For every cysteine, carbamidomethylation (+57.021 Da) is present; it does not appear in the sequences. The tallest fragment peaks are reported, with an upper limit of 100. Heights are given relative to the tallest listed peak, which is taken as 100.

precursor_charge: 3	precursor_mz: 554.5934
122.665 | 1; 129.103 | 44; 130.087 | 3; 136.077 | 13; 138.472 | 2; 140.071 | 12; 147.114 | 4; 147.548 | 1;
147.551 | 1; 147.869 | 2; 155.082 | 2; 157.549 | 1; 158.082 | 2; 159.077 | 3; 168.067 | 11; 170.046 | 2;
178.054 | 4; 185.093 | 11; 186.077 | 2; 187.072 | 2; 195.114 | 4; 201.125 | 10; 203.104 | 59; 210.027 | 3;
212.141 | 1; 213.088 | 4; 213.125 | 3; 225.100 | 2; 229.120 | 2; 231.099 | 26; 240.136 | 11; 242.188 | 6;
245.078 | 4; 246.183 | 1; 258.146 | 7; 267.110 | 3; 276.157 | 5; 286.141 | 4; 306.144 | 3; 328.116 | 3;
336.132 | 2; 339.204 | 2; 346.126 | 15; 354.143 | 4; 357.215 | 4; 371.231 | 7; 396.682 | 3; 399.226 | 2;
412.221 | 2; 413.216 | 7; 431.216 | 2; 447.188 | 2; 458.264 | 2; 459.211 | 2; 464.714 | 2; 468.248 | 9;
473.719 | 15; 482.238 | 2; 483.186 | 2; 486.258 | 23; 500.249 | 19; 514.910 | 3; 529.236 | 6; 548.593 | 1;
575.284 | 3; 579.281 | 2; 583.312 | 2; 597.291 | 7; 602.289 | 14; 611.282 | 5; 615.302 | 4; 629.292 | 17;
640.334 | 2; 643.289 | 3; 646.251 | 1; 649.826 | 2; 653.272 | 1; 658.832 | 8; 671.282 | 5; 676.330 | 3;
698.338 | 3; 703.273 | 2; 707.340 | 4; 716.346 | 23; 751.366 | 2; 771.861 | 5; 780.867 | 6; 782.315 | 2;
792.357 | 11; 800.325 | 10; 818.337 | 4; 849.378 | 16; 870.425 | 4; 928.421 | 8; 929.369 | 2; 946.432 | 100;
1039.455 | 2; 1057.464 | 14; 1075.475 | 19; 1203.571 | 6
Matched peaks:
| m/z | ion |
|---|---|
| 129.103 | y1-18 |
| 130.087 | y1-17 |
| 136.077 | imm Y |
| 147.114 | y1 |
| 155.082 | internal PG |
| 201.125 | internal DI-28 |
| 203.104 | a2 |
| 213.088 | b2-18 |
| 225.100 | internal SH |
| 229.120 | internal DI |
| 231.099 | b2 |
| 242.188 | internal IK |
| 245.078 | internal ED |
| 258.146 | y2-18 |
| 267.110 | internal HE |
| 276.157 | y2 |
| 306.144 | y5-18^2+ |
| 328.116 | b3-18 |
| 336.132 | internal ESH-18 |
| 346.126 | b3 |
| 354.143 | internal ESH |
| 357.215 | internal DIK |
| 371.231 | internal IKE |
| 396.682 | y6^2+ |
| 412.221 | internal KEPG |
| 413.216 | y3 |
| 431.216 | a4 |
| 447.188 | internal EPGY |
| 459.211 | b4 |
| 464.714 | y8-18^2+ |
| 473.719 | y8^2+ |
| 482.238 | y4-18 |
| 483.186 | internal ESHE |
| 486.258 | internal EDIK |
| 500.249 | y4 |
| 529.236 | y9-18^2+ |
| 548.593 | precursor-18^3+ |
| 602.289 | y10^2+ |
| 611.282 | y5-18 |
| 629.292 | y5 |
| 649.826 | y11-18^2+ |
| 658.832 | y11^2+ |
| 671.282 | internal PGYESH |
| 698.338 | b6-18 |
| 707.340 | y12-18^2+ |
| 716.346 | b6 |
| 771.861 | y13-18^2+ |
| 780.867 | y13^2+ |
| 792.357 | y6 |
| 849.378 | y7 |
| 870.425 | b8 |
| 928.421 | y8-18 |
| 946.432 | y8 |
| 1057.464 | y9-18 |
| 1075.475 | y9 |
| 1203.571 | y10 |
Possible identities: {"TEDIKEPGYESHEK": 0.99}
Modifications: none
Chemical formula: C71H108N18O28
Calculated mass: 1660.7580 Da
Error: +0.2 ppm
Matched intensity: 80%
Cleavages seen: 13 of 13
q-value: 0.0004
Organism: Kuenenia stuttgartiensis
Residues the ladder does not order: none

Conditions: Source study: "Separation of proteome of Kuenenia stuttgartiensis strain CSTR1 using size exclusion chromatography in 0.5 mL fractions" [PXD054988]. Sampled organism(s): Candidatus Kuenenia stuttgartensis. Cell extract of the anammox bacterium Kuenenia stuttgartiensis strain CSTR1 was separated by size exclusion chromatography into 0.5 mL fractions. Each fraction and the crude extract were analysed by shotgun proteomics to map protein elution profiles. Recorded for this sample: run type: fraction series; strain: CSTR1; material: cell extract; extract: size exclusion fraction F4 (0.5 mL); fraction: F4. Digestion protease: trypsin. The measurements used Orbitrap Fusion as the mass spectrometer and HCD for fragmentation.